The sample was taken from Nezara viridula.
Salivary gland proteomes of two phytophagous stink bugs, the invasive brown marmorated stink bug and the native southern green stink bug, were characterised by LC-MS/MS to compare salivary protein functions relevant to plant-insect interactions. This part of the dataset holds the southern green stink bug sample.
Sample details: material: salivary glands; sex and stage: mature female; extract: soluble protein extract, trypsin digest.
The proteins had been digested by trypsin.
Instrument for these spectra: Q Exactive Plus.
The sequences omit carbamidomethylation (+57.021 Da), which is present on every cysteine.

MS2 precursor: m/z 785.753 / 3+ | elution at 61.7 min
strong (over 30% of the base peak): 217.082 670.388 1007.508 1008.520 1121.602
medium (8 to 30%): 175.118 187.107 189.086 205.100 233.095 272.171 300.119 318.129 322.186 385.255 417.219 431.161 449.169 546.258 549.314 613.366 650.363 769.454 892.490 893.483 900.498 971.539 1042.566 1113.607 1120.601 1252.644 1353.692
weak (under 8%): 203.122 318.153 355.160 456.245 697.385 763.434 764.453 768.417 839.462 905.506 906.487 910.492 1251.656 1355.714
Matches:
1. SVMVEPGTTVLQAAAMVGVEIPR (confidence 0.99)
Mods: none | Elemental formula: C102H175N27O32S2 | Calculated monoisotopic mass: 2354.2338 Da | Backbone bonds with an ion: 13 of 22 | Protein match: NADH-ubiquinone oxidoreductase 75 kDa subunit, mitochondrial (NEZAVI_LOCUS13768, A0A9P0HPD1) | Position in protein: 42-64 | Organism: Nezara viridula
Labelled peaks: 175.118 (y1), 187.107 (b2), 272.171 (y2), 385.255 (y3), 417.219 (b4), 456.245 (int. PGTTV), 546.258 (b5), 613.366 (y5), 670.388 (y6), 769.454 (y7), 900.498 (y8), 905.506 (y18²⁺), 971.539 (y9), 1042.566 (y10), 1113.607 (y11)
Probably mixed in: SETMIDELTNIFR, charge 2, m/z 784.89; its peaks: 217.082 (b2), 318.129 (b3), 322.186 (y2), 449.169 (b4), 549.314 (y4), 650.363 (y5), 892.490 (y7), 1007.508 (y8), 1120.601 (y9)